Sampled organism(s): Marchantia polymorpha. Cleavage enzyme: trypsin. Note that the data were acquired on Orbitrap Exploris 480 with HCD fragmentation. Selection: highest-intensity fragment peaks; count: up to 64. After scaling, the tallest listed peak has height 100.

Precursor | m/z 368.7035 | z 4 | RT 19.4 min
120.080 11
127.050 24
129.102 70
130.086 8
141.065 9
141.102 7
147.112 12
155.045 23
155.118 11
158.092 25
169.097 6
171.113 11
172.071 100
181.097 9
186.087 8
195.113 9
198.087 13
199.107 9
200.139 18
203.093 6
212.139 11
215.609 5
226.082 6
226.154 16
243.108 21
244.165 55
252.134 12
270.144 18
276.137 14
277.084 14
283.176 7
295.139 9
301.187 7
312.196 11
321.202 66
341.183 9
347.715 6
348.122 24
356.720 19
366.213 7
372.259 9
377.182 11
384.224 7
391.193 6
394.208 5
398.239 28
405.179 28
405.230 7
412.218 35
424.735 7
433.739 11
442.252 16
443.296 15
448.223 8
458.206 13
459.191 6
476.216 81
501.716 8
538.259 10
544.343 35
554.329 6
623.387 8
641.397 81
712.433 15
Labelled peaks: 129.102: y1-H2O, 130.086: y1-NH3, 141.102: internal AP-CO, 147.112: y1, 158.092: internal NA-CO, 169.097: internal AP, 171.113: internal LG, 172.071: internal GN, 181.097: internal PT-H2O, 186.087: internal NA, 199.107: internal PT, 200.139: internal AK, 203.093: b3^2+, 212.139: b2-CH4SO, 226.154: y2-H2O, 243.108: internal GNA, 244.165: y2, 252.134: internal APT-H2O, 270.144: internal APT, 276.137: b2, 277.084: internal M[+15.9949]E, 283.176: internal TAK-H2O, 301.187: internal TAK, 312.196: y6-H2O^2+, 321.202: y6^2+, 341.183: b3-CH4SO, 347.715: y7-H2O^2+, 348.122: internal M[+15.9949]EA, 356.720: y7^2+, 372.259: y3, 377.182: a3, 398.239: internal PTAK, 405.179: b3, 405.230: y8-NH3^2+, 412.218: b4-CH4SO, 433.739: y9-NH3^2+, 442.252: y9^2+, 443.296: y4, 448.223: a4, 458.206: b4-H2O, 459.191: b4-NH3, 476.216: b4, 544.343: y5, 623.387: y6-H2O, 641.397: y6, 712.433: y7
Match: KM[+15.9949]EALGNAPTAKPK
Conf.: 0.99
Alternatives: -
Formula: C63H110N18O20S | Theoretical neutral mass: 1470.7864 Da | Explained intensity: 85% | Backbone bonds with an ion: 11 of 13 | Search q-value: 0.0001 | Precursor neutral mass: 1470.785 Da | Order not fixed by the main ion series: K1-M2, G6-N7